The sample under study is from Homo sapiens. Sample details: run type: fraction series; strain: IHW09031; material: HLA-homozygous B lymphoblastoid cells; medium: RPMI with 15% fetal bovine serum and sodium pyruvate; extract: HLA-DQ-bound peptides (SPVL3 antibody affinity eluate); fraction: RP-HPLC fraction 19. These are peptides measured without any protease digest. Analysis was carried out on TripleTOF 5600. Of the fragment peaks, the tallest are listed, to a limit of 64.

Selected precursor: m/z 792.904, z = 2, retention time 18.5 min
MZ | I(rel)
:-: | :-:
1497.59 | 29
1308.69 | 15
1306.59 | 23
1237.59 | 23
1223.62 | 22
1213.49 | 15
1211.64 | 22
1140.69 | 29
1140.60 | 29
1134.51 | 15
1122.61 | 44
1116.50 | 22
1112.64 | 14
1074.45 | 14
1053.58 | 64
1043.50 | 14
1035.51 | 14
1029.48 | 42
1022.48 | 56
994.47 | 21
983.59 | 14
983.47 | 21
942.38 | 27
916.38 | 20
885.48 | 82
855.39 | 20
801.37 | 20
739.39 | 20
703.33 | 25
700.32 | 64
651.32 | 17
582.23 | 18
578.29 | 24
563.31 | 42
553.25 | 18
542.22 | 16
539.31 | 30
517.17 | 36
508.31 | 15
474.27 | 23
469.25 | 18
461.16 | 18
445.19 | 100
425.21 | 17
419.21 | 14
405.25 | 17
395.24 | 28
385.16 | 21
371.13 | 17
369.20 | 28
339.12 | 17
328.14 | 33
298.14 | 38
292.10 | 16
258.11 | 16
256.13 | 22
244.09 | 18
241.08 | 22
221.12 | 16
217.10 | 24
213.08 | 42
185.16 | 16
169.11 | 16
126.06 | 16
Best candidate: APPPLSPPQPASPAEE
P(correct): 90%
Mods: none; Calculated monoisotopic mass: 1583.7831 Da; Bonds covered: 5 of 15; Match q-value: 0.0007; Source protein: Glucosidase 2 subunit beta (PRKCSH, P14314); Protein's organism: Homo sapiens; Neutral mass: 1583.793 Da; Order not shown by the fragments: A1-S6, P7-Q9, P10-A11, P13-A14
Peak identities: {"internal PAS": 256.13, "internal PAE": 298.14, "internal PPPL": 405.25, "y4": 445.19, "b6": 563.31, "internal PPQPAS": 578.29, "y7": 700.32, "b9": 885.48, "y10": 1022.48, "b11": 1053.58, "b12-18": 1122.61, "b12": 1140.60, "b14": 1308.69}